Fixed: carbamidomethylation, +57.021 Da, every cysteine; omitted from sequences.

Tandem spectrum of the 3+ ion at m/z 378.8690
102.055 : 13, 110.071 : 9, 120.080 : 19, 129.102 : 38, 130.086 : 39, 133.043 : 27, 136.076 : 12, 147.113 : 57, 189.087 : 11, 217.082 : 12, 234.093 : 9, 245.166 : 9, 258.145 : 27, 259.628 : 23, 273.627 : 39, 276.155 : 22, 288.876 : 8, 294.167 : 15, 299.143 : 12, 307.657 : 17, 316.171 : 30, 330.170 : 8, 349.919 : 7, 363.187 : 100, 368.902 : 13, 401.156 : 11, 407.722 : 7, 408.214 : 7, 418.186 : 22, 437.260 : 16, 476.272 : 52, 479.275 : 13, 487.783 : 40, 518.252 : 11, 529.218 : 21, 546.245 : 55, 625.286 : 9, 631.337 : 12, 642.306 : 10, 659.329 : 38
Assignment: CTRQIISEK 99%
Mods: only the fixed ones; Elemental formula: C46H83N15O16S; Calculated monoisotopic mass: 1133.5863 Da; Mass error: -1.0 ppm; Matched intensity: 78%; Bond coverage: 8 of 8; Organism: Homo sapiens; Measured neutral mass: 1133.585 Da
Marked peaks: 363.187 -> y3, 147.113 -> y1, 546.245 -> b4, 476.272 -> y4, 487.783 -> y8^2, 130.086 -> y1-NH3, 273.627 -> b4^2, 129.102 -> y1-H2O, 659.329 -> b5, 258.145 -> y2-H2O, 133.043 -> a1, 276.155 -> y2, 418.186 -> b3, 529.218 -> b4-NH3, 437.260 -> y7^2, 102.055 -> imm. E, 479.275 -> y8-NH3^2, 631.337 -> a5, 217.082 -> internal SE, 401.156 -> b3-NH3, 189.087 -> internal SE-CO, 518.252 -> a4, 642.306 -> b5-NH3, 234.093 -> a2, 330.170 -> b5^2

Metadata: The sample was sourced from Homo sapiens. Proteolysis: trypsin. Fragmentation method: HCD.